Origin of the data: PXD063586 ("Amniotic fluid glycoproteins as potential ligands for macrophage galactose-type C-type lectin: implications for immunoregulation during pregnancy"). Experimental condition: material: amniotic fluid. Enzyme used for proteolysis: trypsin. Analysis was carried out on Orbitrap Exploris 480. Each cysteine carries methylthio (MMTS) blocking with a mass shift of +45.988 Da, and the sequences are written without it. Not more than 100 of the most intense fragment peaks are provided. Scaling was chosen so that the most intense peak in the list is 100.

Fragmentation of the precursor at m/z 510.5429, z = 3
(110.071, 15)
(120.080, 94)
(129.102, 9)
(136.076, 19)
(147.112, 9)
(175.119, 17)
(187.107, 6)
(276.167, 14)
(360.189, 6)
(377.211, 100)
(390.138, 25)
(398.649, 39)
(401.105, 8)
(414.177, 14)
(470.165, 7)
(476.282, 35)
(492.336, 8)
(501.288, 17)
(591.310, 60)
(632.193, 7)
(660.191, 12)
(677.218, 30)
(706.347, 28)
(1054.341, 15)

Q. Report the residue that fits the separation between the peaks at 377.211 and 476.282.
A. Observed 99.071, residue mass 99.068, matched to valine (V).

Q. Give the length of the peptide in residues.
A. It has 12 residues.

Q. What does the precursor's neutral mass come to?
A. 1528.607 Da, calculated as (m/z − 1.00728) × 3.

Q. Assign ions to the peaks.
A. 110.071: Imm-H, 120.080: Imm-F, 175.119: y1, 276.167: y2, 360.189: y3-NH3, 377.211: y3, 401.105: int(HCN), 414.177: b3, 470.165: b7++, 476.282: y4, 591.310: y5, 660.191: b5-NH3, 677.218: b5, 1054.341: b8

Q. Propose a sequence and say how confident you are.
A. FEHCNFN[Deamidated]DVTTR - confident, 99%

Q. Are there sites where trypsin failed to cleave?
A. No missed cleavages.

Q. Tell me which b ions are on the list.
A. b3, b5, b7 and b8.